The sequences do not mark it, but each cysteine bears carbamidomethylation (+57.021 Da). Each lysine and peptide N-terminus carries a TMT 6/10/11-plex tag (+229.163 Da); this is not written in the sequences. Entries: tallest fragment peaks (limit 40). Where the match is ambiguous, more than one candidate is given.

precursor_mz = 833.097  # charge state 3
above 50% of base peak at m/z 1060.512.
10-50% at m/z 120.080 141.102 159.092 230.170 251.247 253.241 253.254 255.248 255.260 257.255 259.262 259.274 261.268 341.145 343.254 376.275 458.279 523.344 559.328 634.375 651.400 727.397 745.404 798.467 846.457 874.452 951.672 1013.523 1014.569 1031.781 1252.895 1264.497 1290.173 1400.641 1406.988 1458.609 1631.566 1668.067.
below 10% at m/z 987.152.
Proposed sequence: IDTWEADPAGDIWFQFK
Probability correct: 0.99
PTMs: only the fixed ones
Calculated monoisotopic mass: 2496.2731 Da
Share of listed intensity explained: 58%
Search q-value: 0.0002
Protein match: Contactin associated protein-like 2 (MGAL_10B003110, A0A8B6G025)
Residues: 47-63
Taxon: Mytilus galloprovincialis
Peak identities:
120.08,immonium F
159.09,immonium W
230.17,tag ion
341.15,internal DPAG
343.25,b1
376.28,y1
458.28,b2
523.34,y2
559.33,b3
634.38,y3-NH3
651.40,y3
727.40,b4-H2O
745.40,b4
798.47,y4
846.46,a5
874.45,b5
1060.51,b7
1400.64,b11

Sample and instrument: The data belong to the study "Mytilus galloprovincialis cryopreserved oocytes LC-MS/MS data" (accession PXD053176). The material is from Mytilus galloprovincialis. Sample conditions: material: oocytes; multiplexed conditions: seawater control, DMSO 1.5 M, ethylene glycol 1.5 M, each cryoprotectant with flash freezing or monitored slow freezing; fraction: 5. Digestion was done with trypsin. The instrument in this experiment was LTQ Orbitrap Elite.